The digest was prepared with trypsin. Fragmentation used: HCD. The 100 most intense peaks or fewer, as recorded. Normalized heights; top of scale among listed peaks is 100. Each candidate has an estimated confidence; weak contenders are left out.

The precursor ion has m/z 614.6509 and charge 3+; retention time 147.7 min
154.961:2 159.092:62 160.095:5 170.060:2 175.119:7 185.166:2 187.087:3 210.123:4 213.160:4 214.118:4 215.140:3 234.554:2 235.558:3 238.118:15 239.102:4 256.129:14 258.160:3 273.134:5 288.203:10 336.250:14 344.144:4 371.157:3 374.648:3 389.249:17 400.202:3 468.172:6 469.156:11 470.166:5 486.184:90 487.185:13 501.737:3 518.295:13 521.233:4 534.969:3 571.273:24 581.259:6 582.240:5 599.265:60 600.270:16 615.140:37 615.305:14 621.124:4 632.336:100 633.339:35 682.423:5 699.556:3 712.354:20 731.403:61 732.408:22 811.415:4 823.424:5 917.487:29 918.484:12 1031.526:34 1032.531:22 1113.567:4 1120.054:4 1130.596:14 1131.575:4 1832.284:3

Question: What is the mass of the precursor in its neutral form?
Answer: (m/z − 1.00728) × 3 = 1840.931 Da.

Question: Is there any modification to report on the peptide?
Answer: Yes. Modification(s): acetylation on the N-terminus.

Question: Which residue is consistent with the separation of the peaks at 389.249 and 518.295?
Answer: The step is 129.046; glutamate (E) has residue mass 129.043 and matches it.

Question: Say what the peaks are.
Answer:
ion	m/z
y1	175.119
y2	288.203
y3	389.249
y4	518.295
y5	632.336
y6	731.403
y7	917.487
y8	1031.526
y9	1130.596
b2	256.129
b3	371.157
b4	486.184
b5	599.265
b6	712.354
b7	811.415
y9-NH3	1113.567
b2-H2O	238.118
b2-NH3	239.102
b4-H2O	468.172
b4-NH3	469.156
b5-H2O	581.259
b5-NH3	582.240
a5	571.273
internal-IV-CO	185.166
internal-IV	213.160
internal-VN	214.118
internal-TL	215.140
internal-DDI	344.144
imm W	159.092
imm W isotope	160.095
b4 isotope	487.185
b5 isotope	600.270
y5 isotope	633.339
y6 isotope	732.408
y7 isotope	918.484
y8 isotope	1032.531

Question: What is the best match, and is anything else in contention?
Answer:
- [Acetyl]-VNDDIIVNWVNETLR | 0.99

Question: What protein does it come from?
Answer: Plastin-2 (LCP1, P13796), residues 516 to 530.